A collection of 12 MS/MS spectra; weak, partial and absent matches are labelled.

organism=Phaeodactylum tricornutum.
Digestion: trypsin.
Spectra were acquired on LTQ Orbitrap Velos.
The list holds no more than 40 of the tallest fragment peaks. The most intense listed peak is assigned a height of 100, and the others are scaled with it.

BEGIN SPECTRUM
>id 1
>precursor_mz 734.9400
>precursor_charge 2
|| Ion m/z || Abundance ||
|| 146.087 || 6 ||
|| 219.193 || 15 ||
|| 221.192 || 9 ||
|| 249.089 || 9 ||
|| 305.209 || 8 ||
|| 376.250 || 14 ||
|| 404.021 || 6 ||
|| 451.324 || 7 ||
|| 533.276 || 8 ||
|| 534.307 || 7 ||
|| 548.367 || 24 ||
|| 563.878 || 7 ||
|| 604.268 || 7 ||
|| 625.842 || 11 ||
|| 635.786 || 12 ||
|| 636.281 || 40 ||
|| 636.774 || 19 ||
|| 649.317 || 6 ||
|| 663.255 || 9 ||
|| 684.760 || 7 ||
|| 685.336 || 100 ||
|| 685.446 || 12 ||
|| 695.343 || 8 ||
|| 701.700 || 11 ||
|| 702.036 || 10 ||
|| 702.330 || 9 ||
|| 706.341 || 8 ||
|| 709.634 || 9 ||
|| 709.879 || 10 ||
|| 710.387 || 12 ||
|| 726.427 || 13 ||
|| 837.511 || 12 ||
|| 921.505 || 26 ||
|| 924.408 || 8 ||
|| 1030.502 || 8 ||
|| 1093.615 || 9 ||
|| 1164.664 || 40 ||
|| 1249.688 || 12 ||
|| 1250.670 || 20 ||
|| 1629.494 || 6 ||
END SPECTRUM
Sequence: (+304.21)-AQQAFAPK(+304.21)
Certainty: strong, 95%
Error: -0.3 ppm | Cleavages seen: 4 of 7 | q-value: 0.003 | Protein's organism: Phaeodactylum tricornutum
Fragment assignments: whole tag at 305.209; b1 at 376.250; y1 at 451.324; y2 at 548.367; precursor-17^2+ at 726.427; y5 at 837.511; b6 at 921.505; y7 at 1093.615

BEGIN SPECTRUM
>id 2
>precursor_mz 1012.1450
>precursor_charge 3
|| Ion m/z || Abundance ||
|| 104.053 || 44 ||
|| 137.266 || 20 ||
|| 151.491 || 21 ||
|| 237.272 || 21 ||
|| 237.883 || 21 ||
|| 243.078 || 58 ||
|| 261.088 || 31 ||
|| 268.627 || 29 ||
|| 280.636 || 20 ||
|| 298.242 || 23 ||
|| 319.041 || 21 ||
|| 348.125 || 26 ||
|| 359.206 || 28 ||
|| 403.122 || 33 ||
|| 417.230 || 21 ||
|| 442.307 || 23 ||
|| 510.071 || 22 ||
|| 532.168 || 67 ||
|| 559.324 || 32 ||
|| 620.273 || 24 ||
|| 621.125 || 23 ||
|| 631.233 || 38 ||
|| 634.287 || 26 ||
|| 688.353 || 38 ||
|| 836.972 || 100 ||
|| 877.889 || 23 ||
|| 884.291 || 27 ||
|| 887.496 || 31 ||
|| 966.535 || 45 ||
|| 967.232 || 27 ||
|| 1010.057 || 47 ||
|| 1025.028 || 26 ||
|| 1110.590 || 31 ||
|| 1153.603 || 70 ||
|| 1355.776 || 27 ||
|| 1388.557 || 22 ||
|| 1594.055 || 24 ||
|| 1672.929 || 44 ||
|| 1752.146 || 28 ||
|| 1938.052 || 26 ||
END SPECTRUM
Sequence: (+42.01)-SMSDS(+79.97)VSEASSATPLQVK(+304.21)DESISPR
Certainty: moderate, 80%
Close rivals: (+42.01)-S(+79.97)MSDSVSEASSATPLQVK(+304.21)DESISPR [very weak, 5%]
Positional isomers that this scan does not fully resolve.
Protein's organism: Phaeodactylum tricornutum
Fragment assignments, taking the likeliest candidate: immonium M at 104.053; b2-18 at 243.078; b2 at 261.088; b3 at 348.125; y3 at 359.206; b5-98 at 532.168; y5 at 559.324; b6-98 at 631.233; y6 at 688.353; y12^2+ at 836.972; y13^2+ at 887.496; y15^2+ at 966.535; y16^2+ at 1010.057; y19^2+ at 1153.603; y12 at 1672.929

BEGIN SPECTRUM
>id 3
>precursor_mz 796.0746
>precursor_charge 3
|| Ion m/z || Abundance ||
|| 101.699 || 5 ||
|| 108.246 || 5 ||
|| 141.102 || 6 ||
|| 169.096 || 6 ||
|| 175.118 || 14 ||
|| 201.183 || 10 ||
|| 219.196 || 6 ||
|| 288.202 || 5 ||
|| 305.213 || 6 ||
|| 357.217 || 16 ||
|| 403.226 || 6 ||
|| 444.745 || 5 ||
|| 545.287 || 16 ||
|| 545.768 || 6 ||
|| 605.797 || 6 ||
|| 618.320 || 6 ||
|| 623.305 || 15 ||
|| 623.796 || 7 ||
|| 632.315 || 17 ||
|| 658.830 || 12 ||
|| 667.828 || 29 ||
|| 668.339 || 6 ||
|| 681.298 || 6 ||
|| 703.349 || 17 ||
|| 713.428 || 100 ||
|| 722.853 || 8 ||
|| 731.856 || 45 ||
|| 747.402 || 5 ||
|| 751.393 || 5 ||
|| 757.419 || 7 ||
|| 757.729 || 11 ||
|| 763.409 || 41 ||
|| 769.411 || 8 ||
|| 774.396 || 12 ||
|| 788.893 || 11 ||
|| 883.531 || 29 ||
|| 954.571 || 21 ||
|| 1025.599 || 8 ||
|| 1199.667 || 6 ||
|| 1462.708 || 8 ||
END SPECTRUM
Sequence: (+304.21)-ERTNT(+79.97)GGSSSAAGIPAVASLR
Certainty: moderate, 70%
Close rivals: (+304.21)-ERTNTGGS(+79.97)SSAAGIPAVASLR [very weak, 20%]; (+304.21)-ERT(+79.97)NTGGSSSAAGIPAVASLR [very weak, 5%]
Positional isomers that this scan does not fully resolve.
Protein's organism: Phaeodactylum tricornutum
Fragment assignments, taking the likeliest candidate: int(PA-28) at 141.102; int(PA) at 169.096; y1 at 175.118; y2 at 288.202; whole tag at 305.213; y7^2+ at 357.217; b4^2+ at 403.226; b5-98^2+ at 444.745; b8-98^2+ at 545.287; b10-98^2+ at 632.315; b11-98^2+ at 667.828; b10^2+ at 681.298; b12-98^2+ at 703.349; y7 at 713.428; b13-98^2+ at 731.856; precursor-98^3+ at 763.409; y9 at 883.531; y10 at 954.571; y11 at 1025.599; y13 at 1199.667; b13-98 at 1462.708

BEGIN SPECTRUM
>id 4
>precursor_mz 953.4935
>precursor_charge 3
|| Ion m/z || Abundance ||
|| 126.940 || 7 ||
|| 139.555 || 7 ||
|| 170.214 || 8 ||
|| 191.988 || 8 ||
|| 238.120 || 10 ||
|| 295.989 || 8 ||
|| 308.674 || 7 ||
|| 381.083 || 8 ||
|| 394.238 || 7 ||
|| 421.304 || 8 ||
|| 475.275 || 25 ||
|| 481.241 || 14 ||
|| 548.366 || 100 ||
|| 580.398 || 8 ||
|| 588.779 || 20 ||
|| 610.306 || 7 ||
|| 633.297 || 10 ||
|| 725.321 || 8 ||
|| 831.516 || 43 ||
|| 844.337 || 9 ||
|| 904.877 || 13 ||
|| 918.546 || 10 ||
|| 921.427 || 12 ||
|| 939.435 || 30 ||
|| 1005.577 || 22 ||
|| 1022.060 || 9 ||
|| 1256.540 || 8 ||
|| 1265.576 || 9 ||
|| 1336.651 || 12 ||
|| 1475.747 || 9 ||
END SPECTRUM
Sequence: (+304.21)-TS(+79.97)PPTAPTGAATESTVSSPSVPK(+304.21)
Certainty: moderate, 80%
Close rivals: (+304.21)-T(+79.97)SPPTAPTGAATESTVSSPSVPK(+304.21) [very weak, 5%]
Positional isomers that this scan does not fully resolve.
Protein's organism: Phaeodactylum tricornutum
Fragment assignments, taking the likeliest candidate: b2-98 at 475.275; y2 at 548.366; y5 at 831.516; y6 at 918.546; b6-18 at 921.427; b6 at 939.435; y7 at 1005.577

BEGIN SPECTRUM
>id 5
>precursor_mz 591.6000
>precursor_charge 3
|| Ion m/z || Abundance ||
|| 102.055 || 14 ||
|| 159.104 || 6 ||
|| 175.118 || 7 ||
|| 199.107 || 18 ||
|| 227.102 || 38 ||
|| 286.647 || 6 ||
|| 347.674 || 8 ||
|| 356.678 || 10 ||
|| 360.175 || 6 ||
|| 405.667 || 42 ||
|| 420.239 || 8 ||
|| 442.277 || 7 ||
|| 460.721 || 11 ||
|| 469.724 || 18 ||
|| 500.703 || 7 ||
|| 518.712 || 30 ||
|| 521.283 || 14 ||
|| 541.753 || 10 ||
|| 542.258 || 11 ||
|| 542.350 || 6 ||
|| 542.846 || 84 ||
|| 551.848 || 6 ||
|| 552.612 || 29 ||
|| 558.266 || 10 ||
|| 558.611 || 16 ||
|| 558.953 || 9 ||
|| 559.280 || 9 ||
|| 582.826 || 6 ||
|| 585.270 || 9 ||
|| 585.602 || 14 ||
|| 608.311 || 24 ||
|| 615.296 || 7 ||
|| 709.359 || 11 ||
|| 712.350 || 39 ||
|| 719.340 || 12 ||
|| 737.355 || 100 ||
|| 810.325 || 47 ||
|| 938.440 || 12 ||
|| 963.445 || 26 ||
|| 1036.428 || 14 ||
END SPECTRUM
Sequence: (+304.21)-DTSEPEPSS(+79.97)FHR
Certainty: moderate, 75%
Close rivals: (+304.21)-DTSEPEPS(+79.97)SFHR [very weak, 25%]
Positional isomers that this scan does not fully resolve.
Protein's organism: Phaeodactylum tricornutum
Fragment assignments, taking the likeliest candidate: immonium E at 102.055; y1 at 175.118; int(EP-28) at 199.107; int(EP) at 227.102; y6-98^2+ at 356.678; y6^2+ at 405.667; b1 at 420.239; y8-98^2+ at 469.724; y8^2+ at 518.712; b2 at 521.283; precursor-18^3+ at 585.602; b3 at 608.311; y5-98 at 615.296; a4 at 709.359; y6-98 at 712.350; b4-18 at 719.340; b4 at 737.355; y6 at 810.325; y8-98 at 938.440; b6 at 963.445; y8 at 1036.428

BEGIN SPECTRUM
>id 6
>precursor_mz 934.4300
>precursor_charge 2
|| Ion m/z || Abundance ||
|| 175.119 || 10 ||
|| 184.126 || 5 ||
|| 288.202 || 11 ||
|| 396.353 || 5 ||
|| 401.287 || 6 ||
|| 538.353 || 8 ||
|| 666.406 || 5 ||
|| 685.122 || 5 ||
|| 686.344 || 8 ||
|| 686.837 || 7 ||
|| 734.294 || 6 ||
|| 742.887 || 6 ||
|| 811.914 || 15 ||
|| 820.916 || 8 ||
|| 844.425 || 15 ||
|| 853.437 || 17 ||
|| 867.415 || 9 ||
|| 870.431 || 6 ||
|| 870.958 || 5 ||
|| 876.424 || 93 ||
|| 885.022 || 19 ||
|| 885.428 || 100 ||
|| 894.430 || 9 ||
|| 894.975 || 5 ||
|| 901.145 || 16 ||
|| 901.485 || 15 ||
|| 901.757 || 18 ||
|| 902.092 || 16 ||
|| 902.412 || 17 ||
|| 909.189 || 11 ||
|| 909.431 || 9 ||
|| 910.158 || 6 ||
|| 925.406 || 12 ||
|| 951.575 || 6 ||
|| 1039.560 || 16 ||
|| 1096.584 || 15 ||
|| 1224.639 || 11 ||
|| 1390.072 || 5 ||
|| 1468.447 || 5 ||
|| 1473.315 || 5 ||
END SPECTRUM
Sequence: (+42.01)-SS(+79.97)SLM(+15.99)QGPEFQHILR
Certainty: very weak, 35%
Close rivals: (+42.01)-SSS(+79.97)LM(+15.99)QGPEFQHILR [very weak, 35%]; (+42.01)-S(+79.97)SSLM(+15.99)QGPEFQHILR [very weak, 20%]
Positional isomers that this scan does not fully resolve.
Protein's organism: Phaeodactylum tricornutum
Fragment assignments, taking the likeliest candidate: y1 at 175.119; y2 at 288.202; y3 at 401.287; y4 at 538.353; y5 at 666.406; y11^2+ at 686.344; b12^2+ at 734.294; y12^2+ at 742.887; y14-98^2+ at 820.916; precursor-98^2+ at 885.428; precursor-18^2+ at 925.406; y8 at 1039.560; y9 at 1096.584; y10 at 1224.639

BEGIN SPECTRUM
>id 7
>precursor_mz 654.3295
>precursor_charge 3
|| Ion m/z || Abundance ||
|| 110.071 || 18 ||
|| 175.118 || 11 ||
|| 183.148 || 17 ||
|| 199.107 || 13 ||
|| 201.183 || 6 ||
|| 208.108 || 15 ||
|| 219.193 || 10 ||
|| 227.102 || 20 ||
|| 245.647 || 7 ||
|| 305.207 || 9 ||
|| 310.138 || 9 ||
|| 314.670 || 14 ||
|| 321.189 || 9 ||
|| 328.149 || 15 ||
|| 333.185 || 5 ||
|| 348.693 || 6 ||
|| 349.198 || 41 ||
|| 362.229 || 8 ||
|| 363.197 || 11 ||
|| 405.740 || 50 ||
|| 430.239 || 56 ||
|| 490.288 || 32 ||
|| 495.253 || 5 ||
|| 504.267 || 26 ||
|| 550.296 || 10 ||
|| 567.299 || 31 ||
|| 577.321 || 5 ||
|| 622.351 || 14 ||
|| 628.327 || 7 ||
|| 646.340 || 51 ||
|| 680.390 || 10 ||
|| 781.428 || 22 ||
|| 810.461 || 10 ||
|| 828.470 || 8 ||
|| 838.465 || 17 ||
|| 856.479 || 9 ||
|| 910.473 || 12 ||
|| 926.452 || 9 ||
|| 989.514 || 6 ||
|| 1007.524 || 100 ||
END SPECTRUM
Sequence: (+304.21)-GQSS(+79.97)PIPETLHPASR
Certainty: very strong, 98%
Error: -2.8 ppm | Cleavages seen: 11 of 14 | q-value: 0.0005 | Protein's organism: Phaeodactylum tricornutum
Fragment assignments: immonium H at 110.071; y1 at 175.118; int(PE-28) at 199.107; int(PE) at 227.102; int(PET-18) at 310.138; int(PET) at 328.149; y3 at 333.185; b1 at 362.229; y4 at 430.239; b2 at 490.288; y9-18^2+ at 495.253; y9^2+ at 504.267; y5 at 567.299; b3 at 577.321; b4-98 at 646.340; y6 at 680.390; y7 at 781.428; b6-98 at 856.479; y8 at 910.473; y9-18 at 989.514; y9 at 1007.524

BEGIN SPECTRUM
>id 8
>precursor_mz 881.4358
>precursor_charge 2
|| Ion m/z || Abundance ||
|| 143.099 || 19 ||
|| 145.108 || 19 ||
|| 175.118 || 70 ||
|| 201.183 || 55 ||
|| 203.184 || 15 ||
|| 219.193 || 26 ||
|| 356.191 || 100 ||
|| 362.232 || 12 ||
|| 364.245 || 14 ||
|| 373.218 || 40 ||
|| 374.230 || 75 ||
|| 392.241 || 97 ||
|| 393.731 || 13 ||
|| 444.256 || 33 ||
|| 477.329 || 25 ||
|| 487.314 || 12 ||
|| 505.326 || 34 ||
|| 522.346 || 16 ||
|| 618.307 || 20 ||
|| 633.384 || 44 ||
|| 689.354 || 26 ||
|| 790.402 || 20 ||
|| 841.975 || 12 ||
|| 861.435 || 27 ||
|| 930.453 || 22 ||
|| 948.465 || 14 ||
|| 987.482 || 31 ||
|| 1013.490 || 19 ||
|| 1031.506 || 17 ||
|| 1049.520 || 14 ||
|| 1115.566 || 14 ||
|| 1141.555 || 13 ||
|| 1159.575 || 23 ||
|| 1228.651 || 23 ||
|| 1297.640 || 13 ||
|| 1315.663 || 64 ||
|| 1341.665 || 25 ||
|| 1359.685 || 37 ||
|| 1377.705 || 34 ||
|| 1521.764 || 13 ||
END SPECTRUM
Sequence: (+304.21)-SLQTS(+79.97)ATASSAPTR
Certainty: weak, 55%
Close rivals: (+304.21)-SLQT(+79.97)SATASSAPTR [weak, 45%]
Positional isomers that this scan does not fully resolve.
Protein's organism: Phaeodactylum tricornutum
Fragment assignments, taking the likeliest candidate: y1 at 175.118; y3-17 at 356.191; a1 at 364.245; y3 at 373.218; b1 at 392.241; y4 at 444.256; a2 at 477.329; b2-18 at 487.314; b2 at 505.326; b3 at 633.384; y7 at 689.354; y8 at 790.402; y9 at 861.435; y10-98 at 930.453; y11-98 at 1031.506

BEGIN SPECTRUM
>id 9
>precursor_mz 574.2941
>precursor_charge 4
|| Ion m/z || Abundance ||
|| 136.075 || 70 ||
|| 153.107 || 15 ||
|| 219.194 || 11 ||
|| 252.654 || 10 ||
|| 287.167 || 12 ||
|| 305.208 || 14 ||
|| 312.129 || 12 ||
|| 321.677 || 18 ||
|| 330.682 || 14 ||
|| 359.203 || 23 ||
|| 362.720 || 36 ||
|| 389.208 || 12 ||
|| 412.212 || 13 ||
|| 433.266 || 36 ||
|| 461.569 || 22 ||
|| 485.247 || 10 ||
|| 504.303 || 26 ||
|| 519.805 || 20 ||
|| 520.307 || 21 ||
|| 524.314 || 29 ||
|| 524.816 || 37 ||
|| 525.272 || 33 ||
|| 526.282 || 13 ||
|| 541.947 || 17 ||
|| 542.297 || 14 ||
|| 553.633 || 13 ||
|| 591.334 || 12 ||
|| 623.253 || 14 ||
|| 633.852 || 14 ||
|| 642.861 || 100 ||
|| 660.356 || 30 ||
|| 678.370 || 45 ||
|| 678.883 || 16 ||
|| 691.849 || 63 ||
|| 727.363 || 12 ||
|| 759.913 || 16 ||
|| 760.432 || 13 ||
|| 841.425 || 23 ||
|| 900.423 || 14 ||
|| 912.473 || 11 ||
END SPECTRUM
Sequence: (+304.21)-QASSYAPTK(+304.21)EPS(+79.97)PSR
Certainty: strong, 95%
Error: -4.0 ppm | Cleavages seen: 8 of 14 | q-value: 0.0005 | Protein's organism: Phaeodactylum tricornutum
Fragment assignments: immonium Y at 136.075; whole tag at 305.208; y5^2+ at 312.129; y3 at 359.203; b1 at 433.266; y9^3+ at 461.569; y10^3+ at 485.247; b2 at 504.303; y5-98 at 525.272; b3 at 591.334; y5 at 623.253; y9-98^2+ at 642.861; b4-18 at 660.356; b4 at 678.370; y9^2+ at 691.849; y10^2+ at 727.363; y11-98^2+ at 759.913; b5 at 841.425; b6 at 912.473

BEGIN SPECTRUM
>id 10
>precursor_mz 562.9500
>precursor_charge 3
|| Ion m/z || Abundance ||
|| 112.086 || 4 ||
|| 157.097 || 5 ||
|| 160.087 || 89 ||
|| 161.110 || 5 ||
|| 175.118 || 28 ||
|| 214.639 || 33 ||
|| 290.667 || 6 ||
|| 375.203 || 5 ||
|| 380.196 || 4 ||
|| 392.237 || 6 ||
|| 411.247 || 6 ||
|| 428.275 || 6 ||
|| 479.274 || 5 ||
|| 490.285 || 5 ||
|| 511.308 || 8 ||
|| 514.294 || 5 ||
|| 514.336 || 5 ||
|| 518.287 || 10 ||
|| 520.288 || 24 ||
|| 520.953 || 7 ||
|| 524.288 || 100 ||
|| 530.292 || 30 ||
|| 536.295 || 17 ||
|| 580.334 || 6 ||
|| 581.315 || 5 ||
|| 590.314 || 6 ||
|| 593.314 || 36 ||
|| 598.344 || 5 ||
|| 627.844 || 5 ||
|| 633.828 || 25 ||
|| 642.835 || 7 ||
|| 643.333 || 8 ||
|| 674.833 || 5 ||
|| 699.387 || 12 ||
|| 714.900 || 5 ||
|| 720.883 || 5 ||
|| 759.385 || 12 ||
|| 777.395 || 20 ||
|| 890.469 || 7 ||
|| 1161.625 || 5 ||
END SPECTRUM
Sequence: (+304.21)-SSGGPSLTST(+79.97)PRR
Certainty: strong, 95%
Error: -7.3 ppm | Cleavages seen: 7 of 12 | Protein's organism: Phaeodactylum tricornutum
Fragment assignments: immonium R-17 at 112.086; y1 at 175.118; y3^2+ at 214.639; b1 at 392.237; y3-17 at 411.247; y3 at 428.275; b2 at 479.274; y4-98 at 511.308; b3-18 at 518.287; precursor-98^3+ at 530.292; b3 at 536.295; b4 at 593.314; y5-98 at 598.344; y6-98 at 699.387; b6-18 at 759.385; b6 at 777.395

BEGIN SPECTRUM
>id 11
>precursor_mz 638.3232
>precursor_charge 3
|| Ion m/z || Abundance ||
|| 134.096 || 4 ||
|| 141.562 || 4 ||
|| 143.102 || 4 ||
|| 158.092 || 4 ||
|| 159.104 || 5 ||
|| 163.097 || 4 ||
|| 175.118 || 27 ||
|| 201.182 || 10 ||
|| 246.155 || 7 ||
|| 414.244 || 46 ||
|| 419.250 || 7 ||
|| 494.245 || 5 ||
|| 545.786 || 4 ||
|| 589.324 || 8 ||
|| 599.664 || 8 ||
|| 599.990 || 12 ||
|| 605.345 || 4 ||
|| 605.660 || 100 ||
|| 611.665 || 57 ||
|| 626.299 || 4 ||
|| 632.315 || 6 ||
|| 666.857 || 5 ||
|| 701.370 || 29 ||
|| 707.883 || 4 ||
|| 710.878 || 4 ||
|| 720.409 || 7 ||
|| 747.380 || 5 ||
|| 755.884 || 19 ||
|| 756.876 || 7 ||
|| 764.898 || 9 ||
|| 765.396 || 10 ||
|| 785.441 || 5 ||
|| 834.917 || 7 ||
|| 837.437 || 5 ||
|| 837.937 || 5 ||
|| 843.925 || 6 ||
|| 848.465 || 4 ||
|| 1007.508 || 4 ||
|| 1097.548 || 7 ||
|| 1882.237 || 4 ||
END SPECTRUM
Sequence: (+304.21)-NSTIAGPSSRGS(+79.97)PAAR
Certainty: strong, 85%
Error: +0.4 ppm | Cleavages seen: 7 of 15 | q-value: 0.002 | Protein's organism: Phaeodactylum tricornutum
Fragment assignments: y1-17 at 158.092; y1 at 175.118; y2 at 246.155; y4 at 414.244; b1 at 419.250; b3-18 at 589.324; precursor-98^3+ at 605.660; precursor-18^3+ at 632.315; b11^2+ at 666.857; b12-98^2+ at 701.370; b4 at 720.409; b6 at 848.465

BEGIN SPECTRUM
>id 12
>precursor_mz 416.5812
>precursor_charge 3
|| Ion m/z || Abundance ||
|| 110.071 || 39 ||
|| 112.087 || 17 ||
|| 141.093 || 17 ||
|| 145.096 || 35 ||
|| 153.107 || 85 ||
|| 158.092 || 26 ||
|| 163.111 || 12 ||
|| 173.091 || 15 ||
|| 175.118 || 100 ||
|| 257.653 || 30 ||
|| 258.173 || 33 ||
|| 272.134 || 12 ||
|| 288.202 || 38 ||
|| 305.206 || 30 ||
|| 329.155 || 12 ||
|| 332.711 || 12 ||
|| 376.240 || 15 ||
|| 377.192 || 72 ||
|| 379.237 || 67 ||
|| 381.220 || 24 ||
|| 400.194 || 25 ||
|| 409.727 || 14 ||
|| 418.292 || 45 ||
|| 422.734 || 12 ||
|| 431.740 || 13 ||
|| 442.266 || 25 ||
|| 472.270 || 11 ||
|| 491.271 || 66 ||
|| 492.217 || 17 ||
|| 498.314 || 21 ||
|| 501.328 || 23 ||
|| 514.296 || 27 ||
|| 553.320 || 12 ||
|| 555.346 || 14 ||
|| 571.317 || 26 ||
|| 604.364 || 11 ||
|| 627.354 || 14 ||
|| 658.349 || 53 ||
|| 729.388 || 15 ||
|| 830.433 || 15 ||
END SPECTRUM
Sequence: (+304.21)-ITASGPELR
Certainty: very strong, 99%
Error: +2.4 ppm | Cleavages seen: 7 of 8 | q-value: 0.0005
Fragment assignments: immonium R-17 at 112.087; y1-17 at 158.092; y1 at 175.118; y4^2+ at 257.653; y2 at 288.202; b1 at 418.292; b2-18 at 501.328; y4 at 514.296; y5 at 571.317; y6 at 658.349; y7 at 729.388; y8 at 830.433